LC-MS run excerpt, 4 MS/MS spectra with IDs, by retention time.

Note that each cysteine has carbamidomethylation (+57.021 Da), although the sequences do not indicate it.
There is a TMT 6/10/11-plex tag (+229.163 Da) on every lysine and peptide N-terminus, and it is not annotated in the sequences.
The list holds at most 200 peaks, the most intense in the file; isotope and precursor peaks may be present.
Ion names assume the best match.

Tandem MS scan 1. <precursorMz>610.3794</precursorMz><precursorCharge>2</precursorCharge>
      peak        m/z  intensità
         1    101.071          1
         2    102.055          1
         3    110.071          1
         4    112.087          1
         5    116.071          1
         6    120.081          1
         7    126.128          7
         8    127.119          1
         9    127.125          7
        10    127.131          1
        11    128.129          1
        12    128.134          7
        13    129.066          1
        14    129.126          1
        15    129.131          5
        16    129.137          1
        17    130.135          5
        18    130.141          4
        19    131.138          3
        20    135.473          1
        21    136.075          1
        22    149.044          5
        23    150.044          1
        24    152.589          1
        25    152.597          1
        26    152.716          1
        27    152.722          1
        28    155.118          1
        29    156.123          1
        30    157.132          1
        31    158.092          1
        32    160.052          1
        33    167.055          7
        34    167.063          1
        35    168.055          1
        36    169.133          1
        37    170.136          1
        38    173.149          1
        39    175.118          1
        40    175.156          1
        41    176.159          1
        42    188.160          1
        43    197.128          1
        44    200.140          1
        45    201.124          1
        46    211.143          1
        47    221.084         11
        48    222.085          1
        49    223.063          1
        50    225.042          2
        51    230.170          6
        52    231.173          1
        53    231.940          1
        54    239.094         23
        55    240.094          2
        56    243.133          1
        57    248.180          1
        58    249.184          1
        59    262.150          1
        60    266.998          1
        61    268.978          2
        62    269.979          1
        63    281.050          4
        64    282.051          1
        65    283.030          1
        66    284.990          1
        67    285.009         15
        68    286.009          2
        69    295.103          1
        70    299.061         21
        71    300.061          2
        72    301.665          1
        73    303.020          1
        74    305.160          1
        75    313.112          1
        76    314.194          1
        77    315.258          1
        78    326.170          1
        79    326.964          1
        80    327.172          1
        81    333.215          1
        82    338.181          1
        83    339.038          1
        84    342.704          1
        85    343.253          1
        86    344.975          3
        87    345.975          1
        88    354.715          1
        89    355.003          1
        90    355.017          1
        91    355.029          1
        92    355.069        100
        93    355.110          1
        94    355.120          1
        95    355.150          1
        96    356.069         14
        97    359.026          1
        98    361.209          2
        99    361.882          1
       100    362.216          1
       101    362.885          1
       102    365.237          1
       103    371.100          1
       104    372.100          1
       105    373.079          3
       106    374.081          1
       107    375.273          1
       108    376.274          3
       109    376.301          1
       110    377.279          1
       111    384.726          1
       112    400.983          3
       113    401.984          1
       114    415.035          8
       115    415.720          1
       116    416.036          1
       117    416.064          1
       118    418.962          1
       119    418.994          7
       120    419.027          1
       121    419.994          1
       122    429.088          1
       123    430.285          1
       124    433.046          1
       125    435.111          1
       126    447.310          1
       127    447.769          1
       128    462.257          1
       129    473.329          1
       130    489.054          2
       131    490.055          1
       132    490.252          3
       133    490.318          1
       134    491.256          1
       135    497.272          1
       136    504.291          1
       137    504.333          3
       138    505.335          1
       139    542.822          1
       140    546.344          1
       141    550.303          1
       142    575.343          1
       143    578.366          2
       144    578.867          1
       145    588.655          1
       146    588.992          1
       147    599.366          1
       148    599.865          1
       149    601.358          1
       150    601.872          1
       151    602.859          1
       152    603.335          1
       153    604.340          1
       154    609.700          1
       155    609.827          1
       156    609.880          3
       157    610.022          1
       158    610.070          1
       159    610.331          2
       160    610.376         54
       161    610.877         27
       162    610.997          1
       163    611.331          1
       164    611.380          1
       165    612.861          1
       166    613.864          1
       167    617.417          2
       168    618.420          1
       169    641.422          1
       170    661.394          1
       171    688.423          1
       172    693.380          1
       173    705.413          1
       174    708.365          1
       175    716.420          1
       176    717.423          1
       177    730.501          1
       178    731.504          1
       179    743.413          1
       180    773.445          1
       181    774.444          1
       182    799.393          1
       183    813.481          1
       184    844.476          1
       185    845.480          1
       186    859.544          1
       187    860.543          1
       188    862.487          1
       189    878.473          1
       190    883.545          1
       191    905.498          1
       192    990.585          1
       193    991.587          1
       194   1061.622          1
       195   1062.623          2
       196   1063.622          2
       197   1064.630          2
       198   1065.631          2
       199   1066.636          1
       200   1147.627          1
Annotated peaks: [(610.376, "p++"), (610.877, "p++ isotope"), (127.125, "tag reporter"), (126.128, "tag reporter"), (128.134, "tag reporter"), (230.170, "whole tag"), (129.131, "tag reporter"), (130.135, "tag reporter"), (130.141, "tag reporter"), (131.138, "tag reporter"), (504.333, "y3+"), (376.274, "y1+"), (490.252, "b2+"), (617.417, "y4+"), (361.209, "b1+"), (603.335, "b3+"), (716.420, "b4+"), (730.501, "y5+"), (859.544, "y6+"), (333.215, "a1+"), (773.445, "b5+"), (362.216, "b1+ isotope"), (447.310, "y2+"), (844.476, "b6+"), (129.137, "tag reporter"), (127.131, "tag reporter"), (731.504, "y5+ isotope"), (604.340, "b3+ isotope"), (462.257, "a2+"), (505.335, "y3+ isotope"), (128.129, "tag reporter"), (618.420, "y4+ isotope"), (231.173, "whole tag isotope"), (575.343, "a3+"), (491.256, "b2+ isotope"), (717.423, "b4+ isotope"), (845.480, "b6+ isotope"), (611.380, "p++ 2nd isotope"), (377.279, "y1+ isotope"), (127.119, "tag reporter"), (430.285, "y2-NH3+"), (129.126, "tag reporter"), (774.444, "b5+ isotope"), (102.055, "E immonium"), (688.423, "a4+"), (860.543, "y6+ isotope")]
Sequences that fit:
#1 MELLGAK	very likely, 90%
Matched intensity: 34% | Bonds covered: 6 of 6 | Stretches of unproven order: none

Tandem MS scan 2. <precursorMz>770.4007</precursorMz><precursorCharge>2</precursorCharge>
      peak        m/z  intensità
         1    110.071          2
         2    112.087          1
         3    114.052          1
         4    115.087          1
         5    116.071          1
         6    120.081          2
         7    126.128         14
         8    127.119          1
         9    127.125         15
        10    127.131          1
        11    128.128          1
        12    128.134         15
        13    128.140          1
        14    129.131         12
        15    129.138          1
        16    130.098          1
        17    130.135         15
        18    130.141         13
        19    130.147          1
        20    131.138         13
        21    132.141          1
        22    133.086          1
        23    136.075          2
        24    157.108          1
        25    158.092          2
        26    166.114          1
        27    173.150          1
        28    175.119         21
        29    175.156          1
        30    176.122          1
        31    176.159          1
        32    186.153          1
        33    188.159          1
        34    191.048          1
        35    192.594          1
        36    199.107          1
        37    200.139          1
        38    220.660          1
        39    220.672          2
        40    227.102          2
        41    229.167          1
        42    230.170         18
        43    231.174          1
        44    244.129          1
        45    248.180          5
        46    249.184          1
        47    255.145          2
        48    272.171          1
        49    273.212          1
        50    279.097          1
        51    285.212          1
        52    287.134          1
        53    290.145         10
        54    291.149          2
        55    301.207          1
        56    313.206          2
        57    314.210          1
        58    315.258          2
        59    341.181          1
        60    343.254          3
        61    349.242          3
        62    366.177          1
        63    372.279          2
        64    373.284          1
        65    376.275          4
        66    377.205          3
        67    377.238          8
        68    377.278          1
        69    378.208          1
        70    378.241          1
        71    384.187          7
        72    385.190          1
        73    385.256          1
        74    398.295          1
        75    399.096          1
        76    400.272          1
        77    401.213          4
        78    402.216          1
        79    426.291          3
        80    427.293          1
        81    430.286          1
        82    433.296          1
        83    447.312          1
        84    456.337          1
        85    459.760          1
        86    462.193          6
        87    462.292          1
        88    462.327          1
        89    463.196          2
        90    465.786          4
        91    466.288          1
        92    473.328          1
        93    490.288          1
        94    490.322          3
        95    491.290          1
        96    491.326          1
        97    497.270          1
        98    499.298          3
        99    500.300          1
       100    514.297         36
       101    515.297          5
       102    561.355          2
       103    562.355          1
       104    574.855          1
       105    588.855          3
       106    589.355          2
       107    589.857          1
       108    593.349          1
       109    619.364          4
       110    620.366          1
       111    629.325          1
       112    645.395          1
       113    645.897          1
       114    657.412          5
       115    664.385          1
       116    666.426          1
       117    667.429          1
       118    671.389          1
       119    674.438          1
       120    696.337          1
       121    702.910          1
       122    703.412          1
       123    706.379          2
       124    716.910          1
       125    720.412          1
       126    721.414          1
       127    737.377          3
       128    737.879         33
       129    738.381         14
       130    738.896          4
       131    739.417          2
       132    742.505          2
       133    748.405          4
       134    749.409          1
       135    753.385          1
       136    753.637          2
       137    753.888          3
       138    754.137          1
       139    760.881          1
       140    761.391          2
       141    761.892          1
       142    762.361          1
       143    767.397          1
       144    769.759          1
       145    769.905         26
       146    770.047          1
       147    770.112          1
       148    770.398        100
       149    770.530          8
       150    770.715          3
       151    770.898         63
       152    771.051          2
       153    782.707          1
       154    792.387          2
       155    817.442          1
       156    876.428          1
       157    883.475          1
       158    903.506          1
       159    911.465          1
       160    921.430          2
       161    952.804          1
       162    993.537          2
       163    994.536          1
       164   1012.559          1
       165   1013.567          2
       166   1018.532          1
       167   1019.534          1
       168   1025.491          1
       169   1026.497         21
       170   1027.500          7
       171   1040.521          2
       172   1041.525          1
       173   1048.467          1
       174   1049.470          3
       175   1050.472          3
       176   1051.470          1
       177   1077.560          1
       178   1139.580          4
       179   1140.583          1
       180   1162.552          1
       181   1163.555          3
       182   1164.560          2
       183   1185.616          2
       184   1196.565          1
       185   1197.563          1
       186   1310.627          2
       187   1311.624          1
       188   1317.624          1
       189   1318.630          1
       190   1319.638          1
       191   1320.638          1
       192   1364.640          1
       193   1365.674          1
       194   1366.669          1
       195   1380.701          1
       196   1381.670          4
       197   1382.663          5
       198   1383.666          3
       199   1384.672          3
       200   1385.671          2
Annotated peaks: [(770.398, "p++"), (770.898, "p++ isotope"), (514.297, "y4+"), (1026.497, "b6+"), (175.119, "y1+"), (230.170, "whole tag"), (130.135, "tag reporter"), (128.134, "tag reporter"), (127.125, "tag reporter"), (126.128, "tag reporter"), (130.141, "tag reporter"), (131.138, "tag reporter"), (129.131, "tag reporter"), (377.238, "b1+"), (384.187, "y3-NH3+"), (1027.500, "b6+ isotope"), (515.297, "y4+ isotope"), (748.405, "b4+"), (1139.580, "b7+"), (401.213, "y3+"), (619.364, "b3+"), (490.322, "b2+"), (1163.555, "y9+"), (1050.472, "y8+"), (349.242, "a1+"), (136.075, "Y immonium"), (792.387, "y6+"), (120.081, "F immonium"), (761.391, "p-H2O++"), (921.430, "y7+"), (227.102, "internal PE"), (158.092, "y1-NH3+"), (1164.560, "y9+ isotope"), (1140.583, "b7+ isotope"), (112.087, "R-NH3 immonium"), (1365.674, "b9+"), (176.122, "y1+ isotope"), (497.270, "y4-NH3+"), (127.131, "tag reporter"), (128.128, "tag reporter"), (231.174, "whole tag isotope"), (761.892, "p-H2O++ isotope"), (157.108, "y1-H2O+"), (129.138, "tag reporter"), (462.327, "a2+"), (911.465, "b5+"), (378.241, "b1+ isotope"), (620.366, "b3+ isotope"), (1366.669, "b9+ isotope"), (1051.470, "y8+ isotope"), (402.216, "y3+ isotope"), (720.412, "a4+"), (199.107, "internal PE-CO"), (385.190, "y3-NH3+ isotope"), (883.475, "a5+"), (749.409, "b4+ isotope"), (132.141, "tag reporter isotope"), (287.134, "y2-NH3+"), (629.325, "y5+"), (127.119, "tag reporter"), (128.140, "tag reporter"), (279.097, "internal YD"), (130.147, "tag reporter"), (491.326, "b2+ isotope"), (721.414, "a4+ isotope")]
Sequences that fit:
#1 FIEEYDLPER	near certain, 99%
Matched intensity: 63% | Bonds covered: 8 of 9 | Stretches of unproven order: P8-E9

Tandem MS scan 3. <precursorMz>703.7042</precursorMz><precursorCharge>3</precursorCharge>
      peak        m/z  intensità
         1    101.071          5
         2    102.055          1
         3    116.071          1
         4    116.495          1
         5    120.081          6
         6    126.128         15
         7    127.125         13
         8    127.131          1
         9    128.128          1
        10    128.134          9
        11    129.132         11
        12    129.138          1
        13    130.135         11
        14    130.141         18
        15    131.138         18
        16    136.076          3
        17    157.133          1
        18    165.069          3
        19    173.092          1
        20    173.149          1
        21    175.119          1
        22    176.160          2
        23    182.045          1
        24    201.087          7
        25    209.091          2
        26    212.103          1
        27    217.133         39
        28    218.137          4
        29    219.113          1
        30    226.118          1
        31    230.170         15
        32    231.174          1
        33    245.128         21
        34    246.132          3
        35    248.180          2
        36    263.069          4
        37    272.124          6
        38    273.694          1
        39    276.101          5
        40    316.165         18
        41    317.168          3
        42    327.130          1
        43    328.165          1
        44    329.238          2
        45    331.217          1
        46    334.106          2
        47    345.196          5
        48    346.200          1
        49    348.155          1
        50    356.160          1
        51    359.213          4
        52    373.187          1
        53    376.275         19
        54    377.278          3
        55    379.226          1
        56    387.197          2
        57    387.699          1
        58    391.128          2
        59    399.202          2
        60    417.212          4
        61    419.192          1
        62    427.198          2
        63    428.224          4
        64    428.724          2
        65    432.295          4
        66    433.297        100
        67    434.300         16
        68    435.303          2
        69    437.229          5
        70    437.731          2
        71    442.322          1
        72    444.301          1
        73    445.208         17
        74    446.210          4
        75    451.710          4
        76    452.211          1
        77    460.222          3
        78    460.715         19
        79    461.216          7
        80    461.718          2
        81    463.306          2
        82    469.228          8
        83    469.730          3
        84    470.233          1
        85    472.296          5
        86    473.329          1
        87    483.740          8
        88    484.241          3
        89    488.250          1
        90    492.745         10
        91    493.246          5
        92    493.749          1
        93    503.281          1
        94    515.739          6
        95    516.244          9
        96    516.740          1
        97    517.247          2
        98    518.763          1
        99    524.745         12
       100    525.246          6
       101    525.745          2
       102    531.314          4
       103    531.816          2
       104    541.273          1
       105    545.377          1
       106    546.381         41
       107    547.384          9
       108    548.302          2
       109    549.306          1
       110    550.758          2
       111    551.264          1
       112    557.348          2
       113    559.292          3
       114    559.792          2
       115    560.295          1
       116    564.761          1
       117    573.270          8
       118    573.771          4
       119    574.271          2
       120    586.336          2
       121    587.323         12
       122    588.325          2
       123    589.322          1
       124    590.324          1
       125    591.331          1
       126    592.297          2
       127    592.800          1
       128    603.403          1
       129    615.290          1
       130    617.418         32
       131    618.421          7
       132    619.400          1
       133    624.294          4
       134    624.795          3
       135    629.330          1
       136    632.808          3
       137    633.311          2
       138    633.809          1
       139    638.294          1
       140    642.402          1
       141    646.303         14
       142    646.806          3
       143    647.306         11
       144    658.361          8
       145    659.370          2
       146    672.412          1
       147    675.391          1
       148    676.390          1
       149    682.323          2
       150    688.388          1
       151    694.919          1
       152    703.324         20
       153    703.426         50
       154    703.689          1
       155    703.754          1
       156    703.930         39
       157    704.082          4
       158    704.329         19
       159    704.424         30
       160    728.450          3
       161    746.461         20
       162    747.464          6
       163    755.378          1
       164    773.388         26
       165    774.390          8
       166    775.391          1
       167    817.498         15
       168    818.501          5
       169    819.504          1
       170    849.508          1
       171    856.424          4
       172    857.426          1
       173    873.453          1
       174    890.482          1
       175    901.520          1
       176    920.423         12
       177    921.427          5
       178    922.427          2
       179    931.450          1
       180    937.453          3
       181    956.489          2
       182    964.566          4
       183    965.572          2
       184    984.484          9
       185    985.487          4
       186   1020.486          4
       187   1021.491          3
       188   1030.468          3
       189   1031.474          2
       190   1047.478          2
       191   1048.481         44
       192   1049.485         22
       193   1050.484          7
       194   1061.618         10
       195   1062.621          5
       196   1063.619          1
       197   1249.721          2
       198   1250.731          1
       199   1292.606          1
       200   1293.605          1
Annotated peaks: [(433.297, "y2+"), (1048.481, "b7+"), (546.381, "y3+"), (217.133, "internal PF-CO"), (617.418, "y4+"), (773.388, "b5+"), (1049.485, "b7+ isotope"), (245.128, "internal PF"), (746.461, "y5+"), (376.275, "y1+"), (316.165, "internal PFA"), (130.141, "tag reporter"), (131.138, "tag reporter"), (445.208, "internal PFAE"), (434.300, "y2+ isotope"), (230.170, "whole tag"), (817.498, "y6+"), (126.128, "tag reporter"), (127.125, "tag reporter"), (920.423, "b6+"), (587.323, "b3+"), (129.132, "tag reporter"), (130.135, "tag reporter"), (1061.618, "y8+"), (547.384, "y3+ isotope"), (128.134, "tag reporter"), (984.484, "b7-CH4SO+"), (516.244, "internal PFAEA"), (774.390, "b5+ isotope"), (658.361, "b4+"), (201.087, "internal AE"), (618.421, "y4+ isotope"), (1050.484, "b7+ 2nd isotope"), (747.464, "y5+ isotope"), (272.124, "internal AEA"), (120.081, "F immonium"), (921.427, "b6+ isotope"), (818.501, "y6+ isotope"), (276.101, "internal M[Oxidation]Q"), (1062.621, "y8+ isotope"), (101.071, "Q immonium"), (472.296, "b2+"), (1020.486, "a7+"), (531.314, "y8++"), (964.566, "y7+"), (446.210, "internal PFAE isotope"), (218.137, "internal PF-CO isotope"), (856.424, "b6-CH4SO+"), (359.213, "b1+"), (263.069, "internal DM[Oxidation]"), (985.487, "b7-CH4SO+ isotope"), (1030.468, "b7-H2O+"), (377.278, "y1+ isotope"), (728.450, "y5-H2O+"), (246.132, "internal PF isotope"), (1021.491, "a7+ isotope"), (317.168, "internal PFA isotope"), (588.325, "b3+ isotope"), (517.247, "internal PFAEA isotope"), (659.370, "b4+ isotope"), (391.128, "internal DM[Oxidation]Q"), (531.816, "y8++ isotope"), (965.572, "y7+ isotope"), (922.427, "b6+ 2nd isotope"), (334.106, "internal ADM[Oxidation]"), (435.303, "y2+ 2nd isotope"), (586.336, "y9-H2O++"), (1031.474, "b7-H2O+ isotope"), (348.155, "internal FAE"), (1293.605, "b9+ isotope"), (219.113, "internal FA"), (629.330, "internal PFAEAL"), (755.378, "b5-H2O+"), (1292.606, "b9+"), (419.192, "internal FAEA"), (1063.619, "y8+ 2nd isotope"), (173.092, "internal AE-CO"), (331.217, "a1+"), (775.391, "b5+ 2nd isotope"), (128.128, "tag reporter"), (373.187, "internal QPF"), (444.301, "a2+"), (129.138, "tag reporter"), (127.131, "tag reporter"), (273.694, "y3++"), (819.504, "y6+ 2nd isotope"), (231.174, "whole tag isotope"), (102.055, "E immonium"), (226.118, "internal QP"), (857.426, "b6-CH4SO+ isotope")]
Sequences that fit:
#1 EIDADM[Oxidation]QPFAEALGK	near certain, 99%
Matched intensity: 64% | Bonds covered: 14 of 14 | Stretches of unproven order: none
Likely co-fragmented peptide: VLDMVGVSK [z=2] - b2+ 442.322, y2+ 463.306, b3+ 557.348, y4+ 619.400, b4+ 688.388, y6+ 849.508

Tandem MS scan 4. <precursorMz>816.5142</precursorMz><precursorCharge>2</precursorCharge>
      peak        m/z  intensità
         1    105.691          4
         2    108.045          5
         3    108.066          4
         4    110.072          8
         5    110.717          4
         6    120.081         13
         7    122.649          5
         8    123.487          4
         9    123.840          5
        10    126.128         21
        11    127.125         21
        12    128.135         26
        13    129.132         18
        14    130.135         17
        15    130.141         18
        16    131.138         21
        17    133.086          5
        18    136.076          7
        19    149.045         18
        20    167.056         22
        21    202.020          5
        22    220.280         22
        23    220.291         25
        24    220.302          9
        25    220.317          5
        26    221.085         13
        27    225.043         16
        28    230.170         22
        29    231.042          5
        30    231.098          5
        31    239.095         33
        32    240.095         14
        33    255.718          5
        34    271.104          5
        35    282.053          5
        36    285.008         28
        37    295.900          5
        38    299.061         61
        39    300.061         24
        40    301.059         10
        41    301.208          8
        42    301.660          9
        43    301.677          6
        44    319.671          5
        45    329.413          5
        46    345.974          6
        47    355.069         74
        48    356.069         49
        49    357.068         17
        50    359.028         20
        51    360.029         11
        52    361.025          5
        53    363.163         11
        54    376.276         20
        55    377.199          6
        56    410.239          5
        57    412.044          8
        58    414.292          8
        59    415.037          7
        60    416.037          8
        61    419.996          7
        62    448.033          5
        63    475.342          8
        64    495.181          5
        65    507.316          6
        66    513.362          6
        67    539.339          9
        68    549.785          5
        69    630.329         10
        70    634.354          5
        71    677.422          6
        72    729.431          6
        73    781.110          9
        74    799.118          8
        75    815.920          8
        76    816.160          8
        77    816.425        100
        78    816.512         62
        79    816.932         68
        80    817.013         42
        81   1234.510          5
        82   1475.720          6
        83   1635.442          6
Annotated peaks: [(816.512, "p++"), (817.013, "p++ isotope"), (128.135, "tag reporter"), (230.170, "whole tag"), (131.138, "tag reporter"), (126.128, "tag reporter"), (127.125, "tag reporter"), (376.276, "y1+"), (129.132, "tag reporter"), (130.141, "tag reporter"), (130.135, "tag reporter"), (301.208, "b1+"), (414.292, "b2+"), (729.431, "b5+"), (677.422, "y4+"), (507.316, "y2+"), (513.362, "b3+")]
Sequences that fit:
#1 AIVESLLGIMK	very likely, 90%
Matched intensity: 26% | Bonds covered: 7 of 10 | Stretches of unproven order: E4-S5, G8-I9

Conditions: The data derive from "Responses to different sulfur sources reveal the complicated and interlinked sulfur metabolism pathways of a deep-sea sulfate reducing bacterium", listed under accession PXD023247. Source organism: Oceanidesulfovibrio marinus. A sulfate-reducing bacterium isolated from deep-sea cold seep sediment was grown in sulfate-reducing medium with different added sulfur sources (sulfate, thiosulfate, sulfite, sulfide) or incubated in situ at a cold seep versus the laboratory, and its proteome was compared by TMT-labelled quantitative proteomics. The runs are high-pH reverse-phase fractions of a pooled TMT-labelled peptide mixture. Conditions of this sample: run type: fraction series; strain: CS1; material: cells. Digestion enzyme: trypsin. Precursors were fragmented using HCD; instrument: Q Exactive Plus.